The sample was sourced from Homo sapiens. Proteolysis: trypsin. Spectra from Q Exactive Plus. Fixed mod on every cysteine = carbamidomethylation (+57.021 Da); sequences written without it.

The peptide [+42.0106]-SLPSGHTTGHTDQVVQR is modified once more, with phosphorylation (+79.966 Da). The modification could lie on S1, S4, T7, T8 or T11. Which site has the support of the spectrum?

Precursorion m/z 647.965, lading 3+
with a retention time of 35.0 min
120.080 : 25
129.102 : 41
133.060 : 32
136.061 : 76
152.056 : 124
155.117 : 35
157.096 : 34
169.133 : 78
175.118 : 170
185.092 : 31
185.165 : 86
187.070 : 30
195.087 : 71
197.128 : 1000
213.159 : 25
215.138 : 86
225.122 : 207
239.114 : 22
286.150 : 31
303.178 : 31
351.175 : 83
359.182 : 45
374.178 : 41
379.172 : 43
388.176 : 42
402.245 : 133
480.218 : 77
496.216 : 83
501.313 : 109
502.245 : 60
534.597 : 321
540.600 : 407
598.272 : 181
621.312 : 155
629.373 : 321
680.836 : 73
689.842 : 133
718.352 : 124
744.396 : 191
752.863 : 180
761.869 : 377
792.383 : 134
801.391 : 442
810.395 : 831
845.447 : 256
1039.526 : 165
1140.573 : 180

It is on S1, making the peptide [+42.0106]-S[+79.9663]LPSGHTTGHTDQVVQR. Looking at y14^2 at 761.869 and y15^2 at 810.395, the match is with S1, not with S4. The assignment to S1 agrees with y11^2 at 621.312, y14^2 at 761.869 and y15^2 at 810.395, while the assignment to T7 does not. y14^2 at 761.869, y15^2 at 810.395 and y10 at 1140.573 can be explained by S1 but not by T8.

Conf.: 0.90
Other possibilities: [+42.0106]-SLPS[+79.9663]GHTTGHTDQVVQR, probability 0.10
Marked peaks for the first candidate: {"y1": 175.118, "y2": 303.178, "y3": 402.245, "y4": 501.313, "y5": 629.373, "y6": 744.396, "y7": 845.447, "y9": 1039.526, "y10": 1140.573, "y11^2": 621.312, "y12^2": 689.842, "y13^2": 718.352, "y14^2": 761.869, "y15^2": 810.395, "y15^3": 540.600, "y2-NH3": 286.150, "y12-H2O^2": 680.836, "y14-H2O^2": 752.863, "y15-H2O^2": 801.391, "b2-H3PO4": 225.122, "int PS-CO": 157.096, "int PS": 185.092, "int GH": 195.087, "int HT": 239.114, "int PSGH": 379.172, "int PSGHT": 480.218}